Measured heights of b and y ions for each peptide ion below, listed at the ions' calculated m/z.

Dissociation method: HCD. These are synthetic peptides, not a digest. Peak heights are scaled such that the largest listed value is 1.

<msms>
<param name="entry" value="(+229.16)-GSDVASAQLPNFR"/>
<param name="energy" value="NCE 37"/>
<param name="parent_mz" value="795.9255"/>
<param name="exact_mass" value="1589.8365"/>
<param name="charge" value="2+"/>
<mzs>175.119 287.192 322.187 374.224 436.230 489.251 533.283 588.319 646.367 659.356 746.388 774.426 817.425 845.463 932.495 945.484 1003.532 1058.568 1102.600 1217.627 1269.664 1304.659</mzs>
<intensities>0.32 0.12 0.10 0.09 0.03 1.00 0.35 0.29 0.10 0.29 0.26 0.06 0.28 0.08 0.16 0.58 0.21 0.18 0.43 0.06 0.01 0.05</intensities>
<annotation>"y1" "b1" "y2" "b2" "y3" "b3" "y4" "b4" "y5" "b5" "b6" "y6" "b7" "y7" "y8" "b8" "y9" "b9" "y10" "y11" "b11" "y12"</annotation>
</msms>

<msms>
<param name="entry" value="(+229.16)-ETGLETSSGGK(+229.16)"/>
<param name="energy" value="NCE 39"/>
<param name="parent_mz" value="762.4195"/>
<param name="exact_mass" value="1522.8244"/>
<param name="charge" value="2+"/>
<mzs>359.213 376.276 433.297 460.260 490.319 517.282 577.351 630.366 664.383 759.409 765.430 860.456 894.473 947.488 1007.557 1034.520 1064.578 1091.542 1148.563 1165.626</mzs>
<intensities>1.00 0.26 0.22 0.44 0.49 0.49 0.47 0.53 0.47 0.69 0.65 0.26 0.46 0.16 0.13 0.13 0.31 0.10 0.08 0.48</intensities>
<annotation>"b1" "y1" "y2" "b2" "y3" "b3" "y4" "b4" "y5" "b5" "y6" "b6" "y7" "b7" "y8" "b8" "y9" "b9" "b10" "y10"</annotation>
</msms>

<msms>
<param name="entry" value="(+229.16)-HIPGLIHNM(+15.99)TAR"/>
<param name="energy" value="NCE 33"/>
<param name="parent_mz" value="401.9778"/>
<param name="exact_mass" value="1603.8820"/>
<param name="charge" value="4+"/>
<mzs>175.119 184.118 246.156 317.697 347.204 367.229 373.174 375.866 429.716 480.313 486.258 494.239 514.769 563.295 608.282 745.341 858.425</mzs>
<intensities>0.05 0.08 0.04 0.01 0.05 1.00 0.12 0.07 0.05 0.14 0.01 0.02 0.09 0.06 0.07 0.08 0.02</intensities>
<annotation>"y1" "b1^2" "y2" "b4^2" "y3" "b1" "y6^2" "y10^3" "y7^2" "b2" "y8^2" "y4" "y9^2" "y10^2" "y5" "y6" "y7"</annotation>
</msms>

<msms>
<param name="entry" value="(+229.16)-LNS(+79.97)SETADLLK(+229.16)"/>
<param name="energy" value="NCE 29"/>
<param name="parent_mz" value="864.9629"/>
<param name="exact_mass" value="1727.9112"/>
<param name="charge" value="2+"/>
<mzs>343.254 376.276 457.297 489.360 602.444 717.471 788.508 840.370 889.556 1012.455 1018.598 1105.630 1127.482 1240.566 1353.650</mzs>
<intensities>0.52 0.96 0.35 0.35 1.00 0.21 0.21 0.13 0.28 0.07 0.09 0.45 0.31 0.08 0.09</intensities>
<annotation>"b1" "y1" "b2" "y2" "y3" "y4" "y5" "b5" "y6" "b7" "y7" "y8" "b8" "b9" "b10"</annotation>
</msms>

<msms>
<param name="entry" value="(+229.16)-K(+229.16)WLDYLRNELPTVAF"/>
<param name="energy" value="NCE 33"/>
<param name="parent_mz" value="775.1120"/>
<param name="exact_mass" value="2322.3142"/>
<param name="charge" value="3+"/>
<mzs>166.086 237.123 294.218 336.192 387.257 443.799 501.313 534.292 582.845 587.428 639.387 717.437 774.459 838.980 895.522 944.048 994.572 1001.618 1044.106 1079.625 1322.710</mzs>
<intensities>0.32 0.27 0.04 0.01 0.04 0.05 0.25 0.06 0.03 0.03 0.02 0.03 1.00 0.25 0.36 0.05 0.56 0.08 0.25 0.11 0.03</intensities>
<annotation>"y1" "y2" "b1^2" "y3" "b2^2" "b3^2" "b4^2" "y5" "b5^2" "b1" "b6^2" "b7^2" "b8^2" "b9^2" "b10^2" "b11^2" "b12^2" "b4" "b13^2" "b14^2" "y11"</annotation>
</msms>

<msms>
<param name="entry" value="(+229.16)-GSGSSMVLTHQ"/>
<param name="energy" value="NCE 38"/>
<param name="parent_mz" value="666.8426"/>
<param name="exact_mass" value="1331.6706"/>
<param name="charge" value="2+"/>
<mzs>147.076 284.135 287.192 374.224 385.183 498.267 518.277 593.808 605.309 736.350 835.418 948.502 1049.550</mzs>
<intensities>0.14 0.67 0.04 0.05 0.17 0.07 0.07 0.05 0.42 1.00 0.96 0.52 0.28</intensities>
<annotation>"y1" "y2" "b1" "b2" "y3" "y4" "b4" "b10^2" "b5" "b6" "b7" "b8" "b9"</annotation>
</msms>

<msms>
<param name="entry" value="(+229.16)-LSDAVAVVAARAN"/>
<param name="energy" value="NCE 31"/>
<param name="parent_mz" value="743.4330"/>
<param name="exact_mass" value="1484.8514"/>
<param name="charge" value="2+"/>
<mzs>133.061 204.098 343.254 360.199 430.286 431.236 502.273 545.313 601.342 616.350 641.888 677.406 700.410 715.419 771.447 786.456 870.516 885.524 941.553 984.593 1055.630 1056.580 1143.612</mzs>
<intensities>0.03 0.06 0.51 0.04 0.13 0.04 0.09 1.00 0.12 0.23 0.72 0.46 0.11 0.34 0.23 0.32 0.10 0.25 0.53 0.15 0.06 0.10 0.26</intensities>
<annotation>"y1" "y2" "b1" "y3" "b2" "y4" "y5" "b3" "y6" "b4" "b11^2" "b12^2" "y7" "b5" "y8" "b6" "y9" "b7" "y10" "b8" "b9" "y11" "y12"</annotation>
</msms>

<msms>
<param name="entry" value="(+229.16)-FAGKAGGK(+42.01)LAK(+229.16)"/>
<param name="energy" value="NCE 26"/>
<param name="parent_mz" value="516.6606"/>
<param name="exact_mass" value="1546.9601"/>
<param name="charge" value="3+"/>
<mzs>280.702 317.200 352.718 365.755 376.276 381.229 394.266 409.740 422.776 447.313 458.295 494.793 551.335 560.397 586.853 633.392 704.429 730.502 761.451 787.524 818.472 844.545 915.582 988.578</mzs>
<intensities>0.03 0.06 0.04 0.09 0.40 0.02 0.03 0.01 0.03 1.00 0.04 0.45 0.29 0.77 0.06 0.11 0.10 0.07 0.05 0.07 0.05 0.08 0.02 0.02</intensities>
<annotation>"y3^2" "b4^2" "b5^2" "y4^2" "y1" "b6^2" "y5^2" "b7^2" "y6^2" "y2" "y7^2" "b8^2" "b9^2" "y3" "b10^2" "b4" "b5" "y4" "b6" "y5" "b7" "y6" "y7" "b8"</annotation>
</msms>

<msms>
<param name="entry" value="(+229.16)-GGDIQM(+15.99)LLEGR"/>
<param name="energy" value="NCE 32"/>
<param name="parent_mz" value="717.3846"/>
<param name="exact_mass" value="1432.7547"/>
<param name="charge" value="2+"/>
<mzs>175.119 232.140 287.192 344.213 361.183 459.240 474.267 488.268 572.324 587.351 700.383 734.387 847.418 862.445 960.502 975.529 1073.586 1147.578 1202.629 1259.650</mzs>
<intensities>0.23 0.75 0.07 0.05 0.05 1.00 0.08 0.01 0.19 0.10 0.36 0.02 0.15 0.03 0.15 0.17 0.07 0.02 0.09 0.06</intensities>
<annotation>"y1" "y2" "b1" "b2" "y3" "b3" "y4" "y8^2" "b4" "y5" "b5" "y6" "b6" "y7" "b7" "y8" "b8" "y10" "b9" "b10"</annotation>
</msms>

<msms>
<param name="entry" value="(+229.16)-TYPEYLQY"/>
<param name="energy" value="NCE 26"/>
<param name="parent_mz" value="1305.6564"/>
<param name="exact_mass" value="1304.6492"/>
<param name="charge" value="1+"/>
<mzs>310.140 331.218 494.281 586.287 591.334 720.377 812.383 883.440 975.446 996.524 1124.583</mzs>
<intensities>0.02 0.18 0.87 0.02 0.03 0.53 0.40 0.80 0.23 1.00 0.89</intensities>
<annotation>"y2" "b1" "b2" "y4" "b3" "b4" "y6" "b5" "y7" "b6" "b7"</annotation>
</msms>

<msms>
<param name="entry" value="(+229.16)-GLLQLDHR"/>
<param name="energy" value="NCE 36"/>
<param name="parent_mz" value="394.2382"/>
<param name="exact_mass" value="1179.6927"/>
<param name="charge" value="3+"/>
<mzs>156.593 175.119 214.106 287.192 312.178 400.276 427.205 513.360 540.289 641.418 668.347</mzs>
<intensities>0.05 0.42 0.02 0.43 0.94 1.00 0.07 0.37 0.07 0.09 0.05</intensities>
<annotation>"y2^2" "y1" "y3^2" "b1" "y2" "b2" "y3" "b3" "y4" "b4" "y5"</annotation>
</msms>

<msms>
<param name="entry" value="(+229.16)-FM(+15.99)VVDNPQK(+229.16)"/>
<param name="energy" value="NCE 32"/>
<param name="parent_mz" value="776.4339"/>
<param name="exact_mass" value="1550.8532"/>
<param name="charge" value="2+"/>
<mzs>376.276 377.239 504.334 524.274 601.387 623.342 715.430 722.411 830.457 837.438 929.525 951.481 1028.594 1175.629 1176.592</mzs>
<intensities>0.42 0.39 0.09 0.20 0.82 0.12 1.00 0.12 0.29 0.37 0.29 0.20 0.16 0.06 0.05</intensities>
<annotation>"y1" "b1" "y2" "b2" "y3" "b3" "y4" "b4" "y5" "b5" "y6" "b6" "y7" "y8" "b8"</annotation>
</msms>

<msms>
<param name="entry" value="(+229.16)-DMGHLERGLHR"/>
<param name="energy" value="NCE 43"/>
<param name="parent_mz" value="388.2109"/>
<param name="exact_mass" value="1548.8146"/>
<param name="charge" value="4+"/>
<mzs>156.593 175.119 312.178 319.696 335.663 339.862 345.197 384.217 392.205 425.262 440.759 456.726 476.238 482.283 509.289 533.259 534.777 537.799 603.320 670.318</mzs>
<intensities>0.03 0.67 0.13 0.06 0.07 0.04 1.00 0.07 0.01 0.03 0.21 0.01 0.34 0.15 0.04 0.43 0.02 0.04 0.01 0.04</intensities>
<annotation>"y2^2" "y1" "y2" "y5^2" "b4^2" "y8^3" "b1" "y6^2" "b5^2" "y3" "y7^2" "b6^2" "b2" "y4" "y8^2" "b3" "b7^2" "y9^2" "y10^2" "b4"</annotation>
</msms>